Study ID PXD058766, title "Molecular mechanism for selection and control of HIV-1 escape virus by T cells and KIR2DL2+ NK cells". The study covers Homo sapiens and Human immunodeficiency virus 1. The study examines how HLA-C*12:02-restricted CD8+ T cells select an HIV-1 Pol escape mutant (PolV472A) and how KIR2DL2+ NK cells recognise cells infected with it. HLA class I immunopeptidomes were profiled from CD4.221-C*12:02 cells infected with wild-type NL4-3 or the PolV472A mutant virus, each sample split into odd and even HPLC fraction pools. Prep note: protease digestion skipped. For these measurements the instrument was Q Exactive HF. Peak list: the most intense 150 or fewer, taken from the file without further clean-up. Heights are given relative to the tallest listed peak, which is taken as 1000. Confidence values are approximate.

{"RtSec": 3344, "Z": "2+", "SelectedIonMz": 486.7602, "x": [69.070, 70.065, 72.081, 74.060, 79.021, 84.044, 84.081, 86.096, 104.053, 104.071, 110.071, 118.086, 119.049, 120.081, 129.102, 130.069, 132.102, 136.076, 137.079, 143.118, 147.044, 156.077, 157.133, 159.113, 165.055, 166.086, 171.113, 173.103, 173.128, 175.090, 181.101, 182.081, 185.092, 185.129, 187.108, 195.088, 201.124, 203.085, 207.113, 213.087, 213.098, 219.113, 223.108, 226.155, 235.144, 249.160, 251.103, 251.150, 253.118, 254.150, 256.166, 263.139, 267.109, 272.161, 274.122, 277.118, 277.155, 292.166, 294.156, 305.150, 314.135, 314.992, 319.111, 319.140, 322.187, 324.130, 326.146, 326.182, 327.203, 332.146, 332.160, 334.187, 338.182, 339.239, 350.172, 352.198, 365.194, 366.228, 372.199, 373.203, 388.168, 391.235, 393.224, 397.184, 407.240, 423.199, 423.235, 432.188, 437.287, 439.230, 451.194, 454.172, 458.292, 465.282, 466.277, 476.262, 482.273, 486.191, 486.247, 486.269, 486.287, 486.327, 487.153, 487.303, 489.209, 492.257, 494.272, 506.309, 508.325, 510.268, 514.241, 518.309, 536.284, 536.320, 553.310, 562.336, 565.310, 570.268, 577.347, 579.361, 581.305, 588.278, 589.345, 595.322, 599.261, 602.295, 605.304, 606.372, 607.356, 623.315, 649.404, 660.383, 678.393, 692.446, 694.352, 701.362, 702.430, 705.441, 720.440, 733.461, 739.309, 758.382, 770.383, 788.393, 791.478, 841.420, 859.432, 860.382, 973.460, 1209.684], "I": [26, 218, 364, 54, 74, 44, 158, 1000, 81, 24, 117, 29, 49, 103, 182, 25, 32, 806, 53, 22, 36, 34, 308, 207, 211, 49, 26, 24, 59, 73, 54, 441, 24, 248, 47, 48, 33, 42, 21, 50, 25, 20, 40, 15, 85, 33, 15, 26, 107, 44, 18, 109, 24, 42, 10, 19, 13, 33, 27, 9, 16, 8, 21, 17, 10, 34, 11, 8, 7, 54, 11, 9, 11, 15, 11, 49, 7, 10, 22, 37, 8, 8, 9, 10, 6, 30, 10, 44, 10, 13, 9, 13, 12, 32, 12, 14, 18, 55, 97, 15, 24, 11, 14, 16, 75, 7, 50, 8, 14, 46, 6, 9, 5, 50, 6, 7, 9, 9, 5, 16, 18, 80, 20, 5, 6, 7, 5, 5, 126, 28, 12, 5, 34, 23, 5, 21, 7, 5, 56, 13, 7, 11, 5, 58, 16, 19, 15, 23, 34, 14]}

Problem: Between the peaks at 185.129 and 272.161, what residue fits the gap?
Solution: Observed 87.032, residue mass 87.032, matched to serine (S).

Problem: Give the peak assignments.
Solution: 166.086 y1 +F | 432.188 y3 +HE | 489.209 y4 +G | 588.278 y5 +V | 701.362 y6 +L | 788.393 y7 +S | 859.432 y8 +A | 185.129 b2 +IA | 272.161 b3 +S | 678.393 b7 | 277.118 y2-H2O | 570.268 y5-H2O | 770.383 y7-H2O | 841.420 y8-H2O | 254.150 b3-H2O | 660.383 b7-H2O | 157.133 a2 | 294.156 internal VGH | 324.130 internal GHE | 407.240 internal LVGH | 423.199 internal VGHE | 72.081 imm V | 84.044 imm E-H2O | 86.096 imm L/I | 110.071 imm H | 120.081 imm F

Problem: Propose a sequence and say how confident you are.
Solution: IASLVGHEF
Match probability: 99%

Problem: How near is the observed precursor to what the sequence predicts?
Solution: Theoretical m/z = 486.7611, thus error = -1.8 ppm.